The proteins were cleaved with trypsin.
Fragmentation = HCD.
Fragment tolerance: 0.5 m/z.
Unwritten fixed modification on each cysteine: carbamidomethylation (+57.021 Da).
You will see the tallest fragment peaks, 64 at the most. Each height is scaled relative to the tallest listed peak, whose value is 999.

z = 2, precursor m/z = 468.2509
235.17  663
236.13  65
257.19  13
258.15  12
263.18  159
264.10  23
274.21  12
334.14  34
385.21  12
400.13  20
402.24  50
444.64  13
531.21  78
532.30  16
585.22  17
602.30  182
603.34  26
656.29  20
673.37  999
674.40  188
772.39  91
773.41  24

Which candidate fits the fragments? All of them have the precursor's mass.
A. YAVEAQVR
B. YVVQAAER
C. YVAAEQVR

Answer: C

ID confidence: firm
Fragment assignments:
- 274.21: y2
- 402.24: y3
- 531.21: y4
- 602.30: y5
- 673.37: y6
- 772.39: y7
- 263.18: b2
- 334.14: b3
- 257.19: y2-NH3
- 385.21: y3-NH3
- 656.29: y6-NH3
- 235.17: a2
- 532.30: y4 isotope
- 603.34: y5 isotope
- 674.40: y6 isotope
- 773.41: y7 isotope